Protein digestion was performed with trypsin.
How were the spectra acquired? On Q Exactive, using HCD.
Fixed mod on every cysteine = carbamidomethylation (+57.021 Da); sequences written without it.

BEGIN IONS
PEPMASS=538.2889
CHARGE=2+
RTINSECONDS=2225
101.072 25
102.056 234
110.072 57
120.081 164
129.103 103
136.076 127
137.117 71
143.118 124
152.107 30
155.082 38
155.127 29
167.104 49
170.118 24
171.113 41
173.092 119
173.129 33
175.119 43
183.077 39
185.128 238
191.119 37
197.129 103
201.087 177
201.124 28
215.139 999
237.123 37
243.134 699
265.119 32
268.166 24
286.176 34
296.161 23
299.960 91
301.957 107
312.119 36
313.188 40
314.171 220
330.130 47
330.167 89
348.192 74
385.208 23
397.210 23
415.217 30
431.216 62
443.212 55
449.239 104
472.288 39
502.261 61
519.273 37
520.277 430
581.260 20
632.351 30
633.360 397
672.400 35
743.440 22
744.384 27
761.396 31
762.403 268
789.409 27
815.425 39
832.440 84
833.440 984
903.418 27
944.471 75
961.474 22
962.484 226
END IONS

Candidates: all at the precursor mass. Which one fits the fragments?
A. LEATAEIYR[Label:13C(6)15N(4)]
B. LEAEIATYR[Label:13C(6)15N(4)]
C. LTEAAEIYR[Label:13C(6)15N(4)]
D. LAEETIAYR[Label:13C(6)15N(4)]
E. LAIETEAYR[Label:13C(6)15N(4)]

Answer: B, LEAEIATYR[Label:13C(6)15N(4)]. The counts of b and y ions that match are 8 for A, 11 for B, 6 for C, 7 for D and 3 for E.

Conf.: 0.99
Annotation: 215.14 a2, 833.44 y7, 243.13 b2, 520.28 y4, 633.36 y5, 762.40 y6, 185.13 y1, 102.06 Imm-E, 962.48 y8, 314.17 b3, 201.09 int(EA), 136.08 Imm-Y, 173.09 int(AT), 449.24 y3, 944.47 y8-H2O, 348.19 y2, 502.26 y4-H2O, 443.21 b4, 330.13 int(EAE), 815.43 y7-H2O, 183.08 int(EA-H2O), 155.08 int(AT-H2O), 237.12 int(TY-CO), 312.12 int(EAE-H2O), 286.18 a3, 265.12 int(TY), 415.22 a4, 385.21 int(AEIA), 296.16 b3-H2O